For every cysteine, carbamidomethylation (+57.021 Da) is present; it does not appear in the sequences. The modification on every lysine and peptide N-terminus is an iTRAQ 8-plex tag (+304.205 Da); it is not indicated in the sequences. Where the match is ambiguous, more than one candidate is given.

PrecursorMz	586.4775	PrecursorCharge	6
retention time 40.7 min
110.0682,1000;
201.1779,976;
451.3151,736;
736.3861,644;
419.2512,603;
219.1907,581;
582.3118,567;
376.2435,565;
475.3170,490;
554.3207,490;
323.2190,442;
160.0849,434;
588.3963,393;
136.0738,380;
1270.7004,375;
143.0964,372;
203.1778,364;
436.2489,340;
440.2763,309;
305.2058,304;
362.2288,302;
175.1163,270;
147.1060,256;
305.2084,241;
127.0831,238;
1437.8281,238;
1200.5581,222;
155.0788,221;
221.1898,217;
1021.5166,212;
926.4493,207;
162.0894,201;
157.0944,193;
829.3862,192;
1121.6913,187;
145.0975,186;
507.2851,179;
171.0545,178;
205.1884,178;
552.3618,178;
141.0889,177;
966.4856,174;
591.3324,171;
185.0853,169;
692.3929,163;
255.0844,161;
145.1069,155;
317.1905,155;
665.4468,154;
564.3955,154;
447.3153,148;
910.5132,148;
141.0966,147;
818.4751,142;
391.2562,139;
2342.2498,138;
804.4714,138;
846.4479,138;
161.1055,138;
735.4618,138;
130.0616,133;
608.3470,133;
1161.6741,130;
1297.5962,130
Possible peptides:
1) GGYPGPMGPPSIPPSFRPEDELEHLTK (highly likely)
Elemental formula: C145[13C]14H245N39[15N]2O46S
Precursor mass error: -0.3 ppm
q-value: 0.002
Protein: Lipoma-preferred partner homolog (Lpp, Q8BFW7)
Organism: Mus musculus
Neutral mass: 3512.821 Da
Order not fixed by the main ion series: P4-G5, P6-G8, P9-H24
Ion assignments: {"110.0682": "immonium H", "451.3151": "y1", "736.3861": "b5", "419.2512": "b2", "582.3118": "b3", "554.3207": "a3", "136.0738": "immonium Y", "1270.7004": "y8-H2O", "362.2288": "b1", "305.2084": "whole tag", "1021.5166": "b8", "552.3618": "y2", "665.4468": "y3", "391.2562": "a2"}

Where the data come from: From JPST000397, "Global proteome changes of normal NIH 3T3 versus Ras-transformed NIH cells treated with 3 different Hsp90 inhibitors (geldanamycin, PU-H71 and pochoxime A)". The sample material stems from Mus musculus. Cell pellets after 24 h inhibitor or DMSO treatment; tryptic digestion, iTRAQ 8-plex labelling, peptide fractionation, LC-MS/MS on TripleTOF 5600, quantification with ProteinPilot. Experimental condition: material: cultured fibroblast cells; time: 24 h treatment; medium: DMEM with 10% fetal bovine serum; mixed in run: normal NIH-3T3 and Ras-transformed NIH-3T3 cells treated with vehicle (DMSO), geldanamycin, PU-H71 or pochoxime A. Digested with trypsin. The spectra were recorded on TripleTOF 5600.